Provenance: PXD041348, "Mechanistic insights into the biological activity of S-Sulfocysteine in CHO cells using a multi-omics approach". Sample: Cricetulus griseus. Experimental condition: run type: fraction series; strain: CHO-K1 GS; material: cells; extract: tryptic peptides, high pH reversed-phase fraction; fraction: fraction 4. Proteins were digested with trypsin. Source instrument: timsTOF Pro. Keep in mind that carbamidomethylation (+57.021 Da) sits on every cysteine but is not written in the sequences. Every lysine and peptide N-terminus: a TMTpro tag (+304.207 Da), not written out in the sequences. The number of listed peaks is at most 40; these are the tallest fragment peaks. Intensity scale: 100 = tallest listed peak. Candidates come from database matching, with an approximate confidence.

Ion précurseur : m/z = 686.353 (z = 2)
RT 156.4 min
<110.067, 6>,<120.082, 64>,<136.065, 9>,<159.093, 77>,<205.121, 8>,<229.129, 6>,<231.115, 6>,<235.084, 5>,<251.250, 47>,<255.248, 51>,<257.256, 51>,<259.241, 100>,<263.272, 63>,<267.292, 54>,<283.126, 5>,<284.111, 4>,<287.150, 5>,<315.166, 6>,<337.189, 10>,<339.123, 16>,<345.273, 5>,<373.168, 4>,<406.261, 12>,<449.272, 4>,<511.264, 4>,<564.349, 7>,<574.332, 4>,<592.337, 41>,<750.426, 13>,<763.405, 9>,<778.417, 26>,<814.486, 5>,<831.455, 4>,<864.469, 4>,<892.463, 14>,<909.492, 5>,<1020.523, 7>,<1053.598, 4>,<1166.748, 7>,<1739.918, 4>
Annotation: Imm-F 120.08 | Imm-W 159.09 | y2+ 205.12 | b1+ 406.26 | a2+ 564.35 | b2-H2O+ 574.33 | b2+ 592.34 | a3+ 750.43 | b3+ 778.42 | a4+ 864.47 | b4+ 892.46 | b5+ 1020.52
Best candidate: TWWNQFSV - very strong, 99%
Mods: only the fixed ones
Explained intensity: 36%
Cleavages seen: 6 of 7
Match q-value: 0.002
Order not shown by the fragments: S7-V8